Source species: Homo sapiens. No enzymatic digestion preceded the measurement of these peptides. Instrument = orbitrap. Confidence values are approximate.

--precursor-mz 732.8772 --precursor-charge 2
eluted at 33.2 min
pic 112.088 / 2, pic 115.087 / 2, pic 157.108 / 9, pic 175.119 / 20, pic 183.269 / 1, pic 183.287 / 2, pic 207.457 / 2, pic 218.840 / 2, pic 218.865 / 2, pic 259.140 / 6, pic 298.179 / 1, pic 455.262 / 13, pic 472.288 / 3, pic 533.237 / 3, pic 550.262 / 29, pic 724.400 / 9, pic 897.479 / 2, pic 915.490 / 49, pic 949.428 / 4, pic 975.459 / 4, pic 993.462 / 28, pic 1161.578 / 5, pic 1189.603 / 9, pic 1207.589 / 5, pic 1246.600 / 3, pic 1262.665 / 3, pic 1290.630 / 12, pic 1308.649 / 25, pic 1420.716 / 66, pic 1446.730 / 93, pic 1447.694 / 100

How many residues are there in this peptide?
A total of 13 residues.

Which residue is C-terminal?
Arginine, R.

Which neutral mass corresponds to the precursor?
1463.740 Da [(m/z − 1.00728) × 2].

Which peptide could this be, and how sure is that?
1) RTYEPSSATPVTR (99%)

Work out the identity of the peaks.
112.088,R-17 immonium
157.108,y1-18
175.119,y1
259.140,y2-17
298.179,int(TPV)
455.262,y4-17
472.288,y4
533.237,b4-17
550.262,b4
897.479,y9-18
915.490,y9
975.459,b9-18
993.462,b9
1189.603,b11
1207.589,y11
1290.630,b12
1308.649,y12

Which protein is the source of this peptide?
E3 ubiquitin-protein ligase TTC3 (TTC3, P53804), residues 1910 to 1922.

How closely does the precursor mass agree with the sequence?
The theoretical m/z is 732.8757, which gives an error of +2.0 ppm.

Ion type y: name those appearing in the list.
y1, y4, y9, y11 and y12.